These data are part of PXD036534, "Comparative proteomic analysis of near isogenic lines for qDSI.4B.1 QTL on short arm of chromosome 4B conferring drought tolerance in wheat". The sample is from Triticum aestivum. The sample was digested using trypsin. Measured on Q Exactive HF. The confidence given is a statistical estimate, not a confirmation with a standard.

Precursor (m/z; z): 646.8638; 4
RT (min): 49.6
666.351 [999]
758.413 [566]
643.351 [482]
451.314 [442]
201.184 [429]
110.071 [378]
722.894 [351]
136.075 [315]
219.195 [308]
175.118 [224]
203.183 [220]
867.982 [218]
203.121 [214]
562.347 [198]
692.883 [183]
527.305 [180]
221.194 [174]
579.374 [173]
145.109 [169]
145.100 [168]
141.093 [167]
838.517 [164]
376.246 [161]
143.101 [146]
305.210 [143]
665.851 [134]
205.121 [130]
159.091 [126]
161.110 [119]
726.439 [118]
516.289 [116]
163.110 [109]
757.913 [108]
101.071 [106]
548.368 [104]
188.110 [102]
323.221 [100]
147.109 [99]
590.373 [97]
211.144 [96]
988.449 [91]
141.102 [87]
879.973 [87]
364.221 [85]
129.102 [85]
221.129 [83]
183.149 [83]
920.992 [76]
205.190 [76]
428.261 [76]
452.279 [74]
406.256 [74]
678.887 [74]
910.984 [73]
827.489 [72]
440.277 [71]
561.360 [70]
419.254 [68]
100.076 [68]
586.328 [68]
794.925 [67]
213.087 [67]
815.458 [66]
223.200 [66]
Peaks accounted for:
y1	451.314
y2	579.374
y3	726.439
y4	827.489
b1	419.254
b4 2+	527.305
b6 2+	666.351
b7 2+	722.894
b8 2+	758.413
y2-H2O	561.360
y2-NH3	562.347
b11-H2O 2+	920.992
Q immonium	101.071
Y immonium	136.075
cleaved tag	305.210
Possible sequences: {"(+304.21)-NSK(+304.21)DYDIAIETFQK(+304.21)": "99%"}
PTMs: an iTRAQ 8-plex tag on the N-terminus, an iTRAQ 8-plex tag on K3 and an iTRAQ 8-plex tag on K14
Cleavages seen: 9 of 13
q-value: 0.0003
Measured neutral mass: 2583.426 Da